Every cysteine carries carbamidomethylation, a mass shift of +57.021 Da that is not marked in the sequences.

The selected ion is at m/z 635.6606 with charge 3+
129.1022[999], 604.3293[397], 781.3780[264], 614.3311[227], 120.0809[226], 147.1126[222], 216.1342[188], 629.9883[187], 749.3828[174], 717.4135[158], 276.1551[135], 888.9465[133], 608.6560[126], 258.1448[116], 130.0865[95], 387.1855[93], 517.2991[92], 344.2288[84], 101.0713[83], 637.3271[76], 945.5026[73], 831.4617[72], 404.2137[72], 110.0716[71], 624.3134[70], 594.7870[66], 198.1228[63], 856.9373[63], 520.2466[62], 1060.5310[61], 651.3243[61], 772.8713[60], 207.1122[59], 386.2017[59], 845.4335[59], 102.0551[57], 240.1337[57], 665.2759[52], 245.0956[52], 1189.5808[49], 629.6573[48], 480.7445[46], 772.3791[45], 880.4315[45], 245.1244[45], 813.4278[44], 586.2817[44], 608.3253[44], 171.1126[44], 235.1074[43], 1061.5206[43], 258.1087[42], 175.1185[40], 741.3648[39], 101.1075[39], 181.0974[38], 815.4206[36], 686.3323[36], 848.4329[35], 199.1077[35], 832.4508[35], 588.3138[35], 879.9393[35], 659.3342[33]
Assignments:
147.11,y1
276.16,y2
404.21,y3
517.30,y4
604.33,y5
717.41,y6
831.46,y7
945.50,y8
1060.53,y9
1189.58,y10
659.33,y11 2+
781.38,y13 2+
845.43,y14 2+
888.95,y15 2+
216.13,b2
344.23,b3
588.31,b5
480.74,b8 2+
594.79,b10 2+
651.32,b11 2+
815.42,b14 2+
879.94,b15 2+
129.10,y1-H2O
130.09,y1-NH3
258.14,y2-H2O
386.20,y3-H2O
387.19,y3-NH3
749.38,y13-CH4SO 2+
772.38,y13-H2O 2+
772.87,y13-NH3 2+
813.43,y14-CH4SO 2+
880.43,y15-NH3 2+
198.12,b2-H2O
199.11,b2-NH3
586.28,b10-NH3 2+
686.33,b12-NH3 2+
101.11,a1
614.33,precursor-CH4SO 3+
629.66,precursor-H2O 3+
629.99,precursor-NH3 3+
245.10,internal PM(ox)
258.11,internal QE
101.07,imm Q
102.06,imm E
Peptide: KSKPM(ox)KEDNNLSLQEK - firm, 99%
Cleavages seen: 14 of 15; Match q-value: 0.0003; Protein match: Ras GTPase-activating-like protein IQGAP1 (Iqgap1, Q9JKF1); Position in protein: 1440-1455

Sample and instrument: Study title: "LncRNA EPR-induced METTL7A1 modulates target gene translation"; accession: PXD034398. Sampled organism(s): Mus musculus. enzyme=trypsin. The data come from Q Exactive.